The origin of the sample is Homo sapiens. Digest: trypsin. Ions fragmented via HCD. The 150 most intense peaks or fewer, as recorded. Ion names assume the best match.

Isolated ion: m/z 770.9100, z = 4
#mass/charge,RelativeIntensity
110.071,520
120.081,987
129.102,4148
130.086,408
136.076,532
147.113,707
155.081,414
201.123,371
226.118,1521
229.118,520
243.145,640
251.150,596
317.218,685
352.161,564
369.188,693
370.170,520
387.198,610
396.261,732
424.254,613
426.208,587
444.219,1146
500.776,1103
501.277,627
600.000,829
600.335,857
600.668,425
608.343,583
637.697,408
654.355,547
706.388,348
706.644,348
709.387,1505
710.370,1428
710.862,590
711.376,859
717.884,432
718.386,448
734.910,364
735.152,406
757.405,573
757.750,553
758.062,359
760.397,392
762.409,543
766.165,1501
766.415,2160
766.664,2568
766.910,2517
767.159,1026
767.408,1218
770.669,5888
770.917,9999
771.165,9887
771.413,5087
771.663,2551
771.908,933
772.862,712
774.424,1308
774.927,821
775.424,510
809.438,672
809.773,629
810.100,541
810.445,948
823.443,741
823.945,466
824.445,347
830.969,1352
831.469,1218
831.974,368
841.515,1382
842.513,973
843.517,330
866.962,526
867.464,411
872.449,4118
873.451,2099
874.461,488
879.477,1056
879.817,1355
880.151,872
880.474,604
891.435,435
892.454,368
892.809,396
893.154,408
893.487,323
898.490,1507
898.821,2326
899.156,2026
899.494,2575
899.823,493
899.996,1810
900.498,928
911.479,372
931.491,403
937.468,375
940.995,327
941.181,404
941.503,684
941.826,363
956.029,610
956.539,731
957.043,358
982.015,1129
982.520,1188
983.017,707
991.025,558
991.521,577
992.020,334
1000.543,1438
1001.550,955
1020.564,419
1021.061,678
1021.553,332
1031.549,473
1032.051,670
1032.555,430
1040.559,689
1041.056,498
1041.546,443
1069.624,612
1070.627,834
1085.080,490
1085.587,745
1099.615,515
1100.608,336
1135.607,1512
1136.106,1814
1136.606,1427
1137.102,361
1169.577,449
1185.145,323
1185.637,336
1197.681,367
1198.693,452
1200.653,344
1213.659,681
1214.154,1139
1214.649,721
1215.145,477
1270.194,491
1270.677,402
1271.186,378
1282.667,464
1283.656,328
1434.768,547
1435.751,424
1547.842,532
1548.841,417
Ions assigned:
770.917 p^4+ isotope
771.165 p^4+ 2nd isotope
770.669 p^4+
771.413 p^4+ 3rd isotope
129.102 y1-18
872.449 y7
899.494 y24^3+ 3rd isotope
766.664 p-17^4+ isotope
766.910 b15^2+
898.821 y24^3+ isotope
766.415 p-17^4+
873.451 y7 isotope
899.156 y24^3+ 2nd isotope
1136.106 y19^2+ isotope
1135.607 y19^2+
898.490 y24^3+
709.387 y6
766.165 p-18^4+
1000.543 y8
710.370 b14^2+
1136.606 y19^2+ 2nd isotope
879.817 y23^3+ isotope
830.969 y14^2+
774.424 y13^2+
767.408 b15^2+ isotope
831.469 y14^2+ isotope
982.520 b19-18^2+ isotope
444.219 b5
1214.154 y21^2+ isotope
982.015 b19-18^2+
500.776 y8^2+
879.477 y23^3+
120.081 imm. F
1001.550 y8 isotope
810.445 b9
880.151 y23^3+ 2nd isotope
600.335 y15^3+ isotope
600.000 y15^3+
774.927 y13^2+ isotope
1085.587 y18^2+ isotope
823.443 b16^2+
396.261 internal KGPL
956.539 y16^2+ isotope
1214.649 y21^2+ 2nd isotope
147.113 y1
983.017 b19-18^2+ 2nd isotope
369.188 b4-18
1040.559 b20^2+
317.218 y3
1213.659 y21^2+
1021.061 y17^2+ isotope
809.438 y21^3+
1032.051 b20-17^2+
243.145 internal NK
809.773 y21^3+ isotope
501.277 y8^2+ isotope
387.198 b4
956.029 y16^2+
251.150 internal LH
426.208 b5-18
608.343 y5
991.521 b19^2+ isotope
757.405 y19^3+
991.025 b19^2+
654.355 b7
1434.768 y12
810.100 y21^3+ 2nd isotope
136.076 imm. Y
1547.842 y13
866.962 b17^2+
370.170 b4-17
110.071 imm. H
1099.615 y9
775.424 y13^2+ 2nd isotope
1041.056 b20^2+ isotope
1270.194 y22^2+
1085.080 y18^2+
874.461 y7 2nd isotope
1215.145 y21^2+ 3rd isotope
1031.549 b20-18^2+
823.945 b16^2+ isotope
1282.667 b13
1169.577 b12
718.386 y12^2+ isotope
717.884 y12^2+
1032.555 b20-17^2+ isotope
600.668 y15^3+ 2nd isotope
1020.564 y17^2+
1548.841 y13 isotope
155.081 internal GP
867.464 b17^2+ isotope
130.086 y1-17
637.697 y16^3+
941.181 y25^3+
931.491 b18-18^2+
201.123 internal VT
831.974 y14^2+ 2nd isotope
1137.102 y19^2+ 3rd isotope
957.043 y16^2+ 2nd isotope
824.445 b16^2+ 2nd isotope
1200.653 y10
1185.637 y20^2+ isotope
992.020 b19^2+ 2nd isotope
1185.145 y20^2+
Suggested sequence: GSNKGPLGVTEELHIISFTVKYTYQGLK as its M+1 isotope, probability 90%
Modifications: none; Formula: C141H223N35O42; Monoisotopic mass: 3078.6390 Da; Backbone bonds with an ion: 23 of 27; Source protein: Signal transducer and activator of transcription 2 (STAT2, P52630); Location: 416-443; Neutral mass: 3079.611 Da (M+1 peak); Residues whose order the peaks leave open: G1-N3, Y24-Q25, G26-L27